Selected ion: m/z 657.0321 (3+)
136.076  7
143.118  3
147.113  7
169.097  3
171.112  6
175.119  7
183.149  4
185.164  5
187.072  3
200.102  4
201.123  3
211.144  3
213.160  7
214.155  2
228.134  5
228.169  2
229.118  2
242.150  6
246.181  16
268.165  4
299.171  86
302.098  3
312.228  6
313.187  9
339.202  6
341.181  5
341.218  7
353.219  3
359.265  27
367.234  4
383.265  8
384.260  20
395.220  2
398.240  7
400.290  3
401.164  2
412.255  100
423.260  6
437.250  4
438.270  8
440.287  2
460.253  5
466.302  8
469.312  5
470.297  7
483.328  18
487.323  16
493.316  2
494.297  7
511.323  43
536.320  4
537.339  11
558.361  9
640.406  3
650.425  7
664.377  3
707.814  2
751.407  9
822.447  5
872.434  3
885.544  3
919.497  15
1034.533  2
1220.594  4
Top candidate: PGLAVVLVGEDPASQVYVR
Match probability: 99%
Mods: none
Elemental formula: C89H145N23O27
Monoisotopic mass: 1968.0680 Da
Explained intensity: 17%
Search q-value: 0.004
Species: Moorella thermoacetica
Termini: one end was not made by the enzyme
Marked peaks:
y1 175.119
y3 437.250
y4 536.320
y5 664.377
y6 751.407
y7 822.447
y8 919.497
y8(2+) 460.253
y9 1034.533
y11 1220.594
b3 268.165
b4 339.202
b5 438.270
b6 537.339
b7 650.425
imm(Y) 136.076

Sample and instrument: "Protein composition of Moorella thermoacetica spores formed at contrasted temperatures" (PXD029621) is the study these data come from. The sample originates from Moorella thermoacetica ATCC 39073. Sample conditions: strain: ATCC 39073; material: spores; treatment: sporulation at 55 °C; medium: meat liver agar; extract: total spore protein extract. Proteins were subjected to digestion with trypsin. The peptide ions were fragmented by HCD; the mass spectrometer was Exactive Plus.